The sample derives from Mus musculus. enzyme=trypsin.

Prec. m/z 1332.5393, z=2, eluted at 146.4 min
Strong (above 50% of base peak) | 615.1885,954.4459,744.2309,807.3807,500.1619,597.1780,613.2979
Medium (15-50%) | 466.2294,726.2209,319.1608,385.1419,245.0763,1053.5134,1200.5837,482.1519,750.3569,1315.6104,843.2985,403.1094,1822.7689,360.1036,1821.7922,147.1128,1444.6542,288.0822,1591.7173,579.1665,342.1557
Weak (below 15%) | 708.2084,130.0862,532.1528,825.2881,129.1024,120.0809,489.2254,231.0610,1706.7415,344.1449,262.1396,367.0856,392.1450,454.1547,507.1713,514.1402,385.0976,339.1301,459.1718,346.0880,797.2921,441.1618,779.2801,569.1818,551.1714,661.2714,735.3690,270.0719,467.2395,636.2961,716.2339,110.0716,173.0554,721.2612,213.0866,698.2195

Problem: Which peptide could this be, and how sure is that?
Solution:
  (-17.03)-QTGDDDEVDDFEDFVFGHFFGDK [almost certain, 99%]

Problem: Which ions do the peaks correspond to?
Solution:
110.07,Imm-H
120.08,Imm-F
129.10,y1-H2O
130.09,y1-NH3
147.11,y1
173.06,internal GD
213.09,b2
231.06,internal DD
245.08,internal DE
262.14,y2
288.08,internal GDD
319.16,y3
342.16,internal FGH
344.14,internal DEV
346.09,internal DDD
360.10,internal DDE
392.15,internal DFE
403.11,internal GDDD
459.17,internal DDEV
466.23,y4
482.15,b5-H2O
489.23,internal FGHF
500.16,b5
507.17,internal DDFE
597.18,b6-H2O
613.30,y5
615.19,b6
716.23,a7
726.22,b7-H2O
744.23,b7
750.36,y6
807.38,y7
825.29,b8-H2O
843.30,b8
954.45,y8
1053.51,y9
1200.58,y10
1315.61,y11
1444.65,y12
1591.72,y13
1706.74,y14

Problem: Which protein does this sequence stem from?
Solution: Pre-B-cell leukemia transcription factor-interacting protein 1 (Pbxip1, Q3TVI8), residues 670 to 692.

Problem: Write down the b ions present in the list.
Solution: b2, b5, b6, b7 and b8.

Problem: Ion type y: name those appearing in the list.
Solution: y1, y2, y3, y4, y5, y6, y7, y8, y9, y10, y11, y12, y13 and y14.

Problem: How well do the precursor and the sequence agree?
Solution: The m/z should be 1332.5379 in theory, so the error is +1.1 ppm.